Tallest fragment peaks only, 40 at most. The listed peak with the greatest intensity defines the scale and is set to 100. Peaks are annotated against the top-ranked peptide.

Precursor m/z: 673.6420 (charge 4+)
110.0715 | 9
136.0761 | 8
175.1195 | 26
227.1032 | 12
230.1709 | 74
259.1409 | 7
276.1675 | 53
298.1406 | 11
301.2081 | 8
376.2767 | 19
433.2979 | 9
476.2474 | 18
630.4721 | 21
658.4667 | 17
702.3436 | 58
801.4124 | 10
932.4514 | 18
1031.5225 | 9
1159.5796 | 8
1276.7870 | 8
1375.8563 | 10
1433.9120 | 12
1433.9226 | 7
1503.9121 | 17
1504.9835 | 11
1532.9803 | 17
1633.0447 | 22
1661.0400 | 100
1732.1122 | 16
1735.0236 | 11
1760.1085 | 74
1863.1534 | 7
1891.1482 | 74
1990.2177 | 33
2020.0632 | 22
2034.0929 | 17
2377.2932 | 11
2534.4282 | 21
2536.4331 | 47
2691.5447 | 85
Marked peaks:
136.0761 Y immonium
175.1195 y1
227.1032 int PE
230.1709 cleaved tag
259.1409 y2-NH3
276.1675 y2
298.1406 int PEA
301.2081 b1
476.2474 y4
630.4721 a2
658.4667 b2
702.3436 y6
801.4124 y7
932.4514 y8
1031.5225 y9
1159.5796 y10
1433.9120 b7
1504.9835 a8
1532.9803 b8
1633.0447 a9
1661.0400 b9
1732.1122 a10
1760.1085 b10
1863.1534 a11
1891.1482 b11
1990.2177 b12
2034.0929 y16
2691.5447 p
Best candidate: [TMT6plex]-AK[TMT6plex]PGTYK[TMT6plex]VQVMVPEAETR, very strong, 99%
Formula: C112[13C]12H206N27[15N]3O33S
Calculated monoisotopic mass: 2690.5398 Da
Explained intensity: 81%
Backbone bonds with an ion: 11 of 17
Observed mass: 2690.539 Da
Stretches of unproven order: P3-K7, P13-E14, A15-E16

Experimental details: The sample analysed here came from Homo sapiens. Experimental condition: strain: iPSC line with NKX2-1 GFP and SFTPC tdTomato reporters; material: iPSC-derived alveolar epithelial type 2 cells; genotype: doxycycline-inducible KRAS G12D in AAVS1; extract: whole proteome; tmt mix: doxycycline vs vehicle. Proteins were cut into peptides with trypsin. The experiment used Q Exactive HF-X as its mass spectrometer. These are deconvoluted peaks, so an ion of higher charge, the precursor included, can appear at its 1+ m/z.